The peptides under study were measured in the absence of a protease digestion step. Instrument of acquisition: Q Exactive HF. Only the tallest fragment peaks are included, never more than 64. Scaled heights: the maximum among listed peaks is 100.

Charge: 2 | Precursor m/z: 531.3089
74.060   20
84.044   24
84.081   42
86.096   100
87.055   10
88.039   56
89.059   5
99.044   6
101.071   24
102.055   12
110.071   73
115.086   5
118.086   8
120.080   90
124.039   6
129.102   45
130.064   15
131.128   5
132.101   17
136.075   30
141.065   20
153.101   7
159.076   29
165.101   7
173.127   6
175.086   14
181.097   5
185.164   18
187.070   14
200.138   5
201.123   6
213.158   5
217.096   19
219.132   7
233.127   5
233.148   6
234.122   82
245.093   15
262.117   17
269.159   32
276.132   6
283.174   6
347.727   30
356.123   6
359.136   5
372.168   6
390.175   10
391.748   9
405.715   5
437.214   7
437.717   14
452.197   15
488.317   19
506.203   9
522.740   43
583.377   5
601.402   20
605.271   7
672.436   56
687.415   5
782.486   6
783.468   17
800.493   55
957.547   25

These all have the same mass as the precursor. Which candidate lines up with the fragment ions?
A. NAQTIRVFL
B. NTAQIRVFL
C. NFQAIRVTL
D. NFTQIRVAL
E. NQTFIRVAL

C

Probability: 0.99
Peak labels: 86.096 L/I immonium, 120.080 F immonium, 234.122 a2, 672.436 y6, 800.493 y7, 101.071 Q immonium, 84.044 Q-17 immonium, 601.402 y5, 74.060 T immonium, 488.317 y4, 262.117 b2, 783.468 y7-17, 132.101 y1, 245.093 b2-17, 390.175 b3, 87.055 a1, 391.748 y7-18^2, 233.148 y2, 201.123 VT internal, 782.486 y7-18, 173.127 VT-28 internal, 372.168 b3-18, 276.132 FQ internal